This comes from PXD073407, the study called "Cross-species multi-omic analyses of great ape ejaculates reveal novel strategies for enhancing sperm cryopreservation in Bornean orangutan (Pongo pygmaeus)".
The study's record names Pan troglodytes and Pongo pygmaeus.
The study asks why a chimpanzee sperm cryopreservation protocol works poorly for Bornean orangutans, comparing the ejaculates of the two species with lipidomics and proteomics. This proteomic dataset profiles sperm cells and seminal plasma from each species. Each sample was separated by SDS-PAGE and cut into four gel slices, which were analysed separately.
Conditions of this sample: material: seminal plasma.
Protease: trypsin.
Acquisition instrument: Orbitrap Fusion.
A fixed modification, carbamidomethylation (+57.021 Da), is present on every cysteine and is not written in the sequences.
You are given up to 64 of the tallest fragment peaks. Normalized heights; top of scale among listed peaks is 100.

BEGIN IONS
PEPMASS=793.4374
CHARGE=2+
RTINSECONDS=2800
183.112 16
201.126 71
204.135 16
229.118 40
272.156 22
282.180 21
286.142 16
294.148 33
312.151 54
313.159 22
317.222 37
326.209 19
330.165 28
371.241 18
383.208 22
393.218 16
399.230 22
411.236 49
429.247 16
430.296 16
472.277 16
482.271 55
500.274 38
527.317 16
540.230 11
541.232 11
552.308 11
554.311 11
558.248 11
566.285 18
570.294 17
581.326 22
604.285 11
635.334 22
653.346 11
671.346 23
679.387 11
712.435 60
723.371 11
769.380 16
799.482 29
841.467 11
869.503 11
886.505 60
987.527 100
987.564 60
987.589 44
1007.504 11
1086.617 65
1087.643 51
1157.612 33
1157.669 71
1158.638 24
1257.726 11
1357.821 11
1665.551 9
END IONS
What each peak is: 1157.67 [y12], 201.13 [a2], 1086.62 [y11], 712.44 [y7], 886.51 [y9], 987.56 [y10], 312.15 [b3-H2O], 229.12 [b2], 500.27 [b5], 317.22 [y3], 799.48 [y8], 330.17 [b3], 581.33 [b6-H2O], 204.14 [y2], 430.30 [y4], 472.28 [a5], 679.39 [y14^2+]
Best match: EVTVAVTSSPNAILGK - 0.99
Modifications: none | Elemental formula: C69H120N18O24 | Calculated monoisotopic mass: 1584.8723 Da | Error: -7.6 ppm | Share of listed intensity explained: 45% | Backbone bonds with an ion: 11 of 15 | Protein match: Protein-glutamine gamma-glutamyltransferase 4 (TGM4, Q3I1X6) | Position in protein: 100-115 | Species: Pan troglodytes | Residues the ladder does not order: E1-V2, P10-A12, G15-K16